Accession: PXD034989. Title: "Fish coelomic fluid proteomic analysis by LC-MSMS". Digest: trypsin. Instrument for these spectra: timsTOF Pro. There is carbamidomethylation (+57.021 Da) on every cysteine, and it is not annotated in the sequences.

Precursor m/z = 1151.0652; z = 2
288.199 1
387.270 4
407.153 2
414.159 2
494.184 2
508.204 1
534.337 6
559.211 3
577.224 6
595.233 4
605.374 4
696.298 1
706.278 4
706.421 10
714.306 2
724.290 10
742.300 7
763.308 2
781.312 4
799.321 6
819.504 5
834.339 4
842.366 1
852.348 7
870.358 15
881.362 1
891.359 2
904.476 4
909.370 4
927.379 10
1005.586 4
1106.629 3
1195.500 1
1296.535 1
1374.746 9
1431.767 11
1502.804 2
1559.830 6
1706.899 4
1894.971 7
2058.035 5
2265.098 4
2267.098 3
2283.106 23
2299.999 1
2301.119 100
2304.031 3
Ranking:
1. DGAYSTFGAGPGNTWLTAFVLR [0.99]
Elemental formula: C106H153N27O31
Theoretical neutral mass: 2300.1226 Da
Precursor error: -2.9 ppm
Explained intensity: 83%
Peak assignments:
* 288.20 = y2
* 387.27 = y3
* 534.34 = y4
* 605.37 = y5
* 706.42 = y6
* 819.50 = y7
* 1005.59 = y8
* 1106.63 = y9
* 1374.75 = y12
* 1431.77 = y13
* 1502.80 = y14
* 1559.83 = y15
* 1706.90 = y16
* 904.48 = y17^2
* 1894.97 = y18
* 2058.04 = y19
* 407.15 = b4
* 494.18 = b5
* 595.23 = b6
* 742.30 = b7
* 799.32 = b8
* 870.36 = b9
* 927.38 = b10
* 1195.50 = b13
* 1296.54 = b14
* 577.22 = b6-18
* 724.29 = b7-18
* 781.31 = b8-18
* 852.35 = b9-18
* 909.37 = b10-18
* 714.31 = a7
* 842.37 = a9
* 2301.12 = parent